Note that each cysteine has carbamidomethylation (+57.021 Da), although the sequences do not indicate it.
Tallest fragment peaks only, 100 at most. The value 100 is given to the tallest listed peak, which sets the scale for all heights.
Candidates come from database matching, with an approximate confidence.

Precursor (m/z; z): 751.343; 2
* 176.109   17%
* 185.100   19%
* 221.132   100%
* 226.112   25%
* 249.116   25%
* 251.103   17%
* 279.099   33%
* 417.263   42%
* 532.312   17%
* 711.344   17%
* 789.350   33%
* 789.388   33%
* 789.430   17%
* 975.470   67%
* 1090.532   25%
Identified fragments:
221.132  a2
251.103  int. YD-28
279.099  int. YD
417.263  y3
789.388  y6
975.470  y8
1090.532  y9
Hits:
  TFYDSVQDENKR [0.90]
Mods: none
Theoretical neutral mass: 1500.6845 Da
Share of listed intensity explained: 65%
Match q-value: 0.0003
Order taken from the database: T1-Y3, S5-V6, Q7-E9, N10-R12

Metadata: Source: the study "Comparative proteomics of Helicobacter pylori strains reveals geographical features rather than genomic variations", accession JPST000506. Experimental condition: organism: Helicobacter pylori. Digestion was done with trypsin.